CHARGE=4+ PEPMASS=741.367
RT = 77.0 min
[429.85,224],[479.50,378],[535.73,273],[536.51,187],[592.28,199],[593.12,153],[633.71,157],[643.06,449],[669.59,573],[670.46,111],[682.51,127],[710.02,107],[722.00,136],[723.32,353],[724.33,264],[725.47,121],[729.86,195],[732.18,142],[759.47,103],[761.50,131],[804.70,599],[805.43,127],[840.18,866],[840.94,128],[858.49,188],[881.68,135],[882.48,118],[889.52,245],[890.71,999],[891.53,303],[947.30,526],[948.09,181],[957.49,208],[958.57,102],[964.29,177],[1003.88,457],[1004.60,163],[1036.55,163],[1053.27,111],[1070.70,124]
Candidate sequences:
- M(ox)AAPSGVEVVILTAEDAGQAFQNNTLGDK, 0.90
Calculated mass: 2961.4390 Da
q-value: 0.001
Source protein: PTS system mannose/fructose/sorbose transporter subunit IIB (sorB_2, A0AAX3H3L5)
Measured neutral mass: 2961.439 Da
Peak identities: [(479.50, "b10²⁺"), (669.59, "b14-H2O²⁺"), (682.51, "y13²⁺"), (759.47, "b8"), (761.50, "y7"), (804.70, "y15²⁺"), (840.18, "y16²⁺"), (858.49, "b9"), (889.52, "y8"), (890.71, "y17²⁺"), (947.30, "y18²⁺"), (957.49, "b10"), (958.57, "b10 13C"), (964.29, "b20²⁺"), (1003.88, "y19²⁺"), (1036.55, "y9"), (1053.27, "y20²⁺"), (1070.70, "b11")]

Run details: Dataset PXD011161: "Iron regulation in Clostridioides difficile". The biological material was derived from Clostridioides difficile 050-P50-2011. Enzymatic digestion was performed using trypsin. Fragment spectra were generated by CID and measured on LTQ Orbitrap Elite. Expect fragment mass errors of up to 0.5 m/z.